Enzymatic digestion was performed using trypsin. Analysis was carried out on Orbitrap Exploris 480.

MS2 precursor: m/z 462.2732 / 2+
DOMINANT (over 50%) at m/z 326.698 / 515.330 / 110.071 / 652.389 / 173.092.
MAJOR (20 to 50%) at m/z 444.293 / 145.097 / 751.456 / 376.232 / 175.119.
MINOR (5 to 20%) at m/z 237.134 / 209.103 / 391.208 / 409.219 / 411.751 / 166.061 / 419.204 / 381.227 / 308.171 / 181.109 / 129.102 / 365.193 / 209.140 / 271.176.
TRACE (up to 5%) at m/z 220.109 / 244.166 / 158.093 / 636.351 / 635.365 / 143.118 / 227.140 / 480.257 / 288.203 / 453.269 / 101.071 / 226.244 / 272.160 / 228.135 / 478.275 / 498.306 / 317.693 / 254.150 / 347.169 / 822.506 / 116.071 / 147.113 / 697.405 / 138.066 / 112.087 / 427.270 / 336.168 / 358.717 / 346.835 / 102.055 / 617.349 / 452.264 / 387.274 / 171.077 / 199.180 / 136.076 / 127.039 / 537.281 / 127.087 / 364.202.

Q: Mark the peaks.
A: Imm-H (110.071); Imm-R-NH3 (112.087); a2 (145.097); y1-NH3 (158.093); b2 (173.092); y1 (175.119); HA-CO internal (181.109); HA internal (209.103); VH-CO internal (209.140); AGV internal (228.135); VH internal (237.134); a3 (244.166); b3-H2O (254.150); y2-NH3 (271.176); b3 (272.160); y2 (288.203); AVH internal (308.171); y6(2+) (326.698); VHAG internal (365.193); y7(2+) (376.232); a4 (381.227); y3 (387.274); b4-H2O (391.208); b4 (409.219); y8(2+) (411.751); y4-NH3 (427.270); y4 (444.293); a5 (452.264); prec-H2O(2+) (453.269); b5 (480.257); y5-NH3 (498.306); y5 (515.330); b6 (537.281); y6-NH3 (635.365); b7 (636.351); y6 (652.389); y7 (751.456)

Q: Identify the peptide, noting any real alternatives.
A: TAVHAGVIR (99%)